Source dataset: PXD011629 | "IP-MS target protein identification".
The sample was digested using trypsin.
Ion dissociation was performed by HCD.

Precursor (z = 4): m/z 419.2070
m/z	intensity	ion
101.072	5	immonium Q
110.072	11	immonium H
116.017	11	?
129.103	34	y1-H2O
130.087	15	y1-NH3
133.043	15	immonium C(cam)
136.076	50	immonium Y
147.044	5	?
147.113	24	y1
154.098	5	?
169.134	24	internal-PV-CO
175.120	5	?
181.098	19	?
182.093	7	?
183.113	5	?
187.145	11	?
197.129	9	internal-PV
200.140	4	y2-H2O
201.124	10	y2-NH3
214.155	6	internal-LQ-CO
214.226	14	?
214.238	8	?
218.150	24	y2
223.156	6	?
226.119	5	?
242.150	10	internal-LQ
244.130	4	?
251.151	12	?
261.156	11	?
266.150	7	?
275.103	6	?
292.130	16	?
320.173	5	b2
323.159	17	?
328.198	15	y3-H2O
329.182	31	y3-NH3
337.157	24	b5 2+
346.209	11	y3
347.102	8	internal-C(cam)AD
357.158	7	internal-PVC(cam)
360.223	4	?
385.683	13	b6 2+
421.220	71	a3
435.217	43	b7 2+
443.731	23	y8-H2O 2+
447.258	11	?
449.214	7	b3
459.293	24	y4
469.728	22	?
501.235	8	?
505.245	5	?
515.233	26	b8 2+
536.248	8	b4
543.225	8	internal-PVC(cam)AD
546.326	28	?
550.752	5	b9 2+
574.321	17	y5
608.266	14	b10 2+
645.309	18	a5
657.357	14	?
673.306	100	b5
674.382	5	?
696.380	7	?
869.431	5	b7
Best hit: RYESHPVC(cam)ADLQAK
Confidence in the match: 0.99
Also possible: none
PTMs: carbamidomethylation on C8; Molecular formula: C71H112N22O23S; Monoisotopic mass: 1672.7991 Da; Bond coverage: 12 of 13; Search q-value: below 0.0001; Protein match: MICOS complex subunit MIC19 (CHCHD3, Q9NX63); Residues: 176-189; Protein's organism: Homo sapiens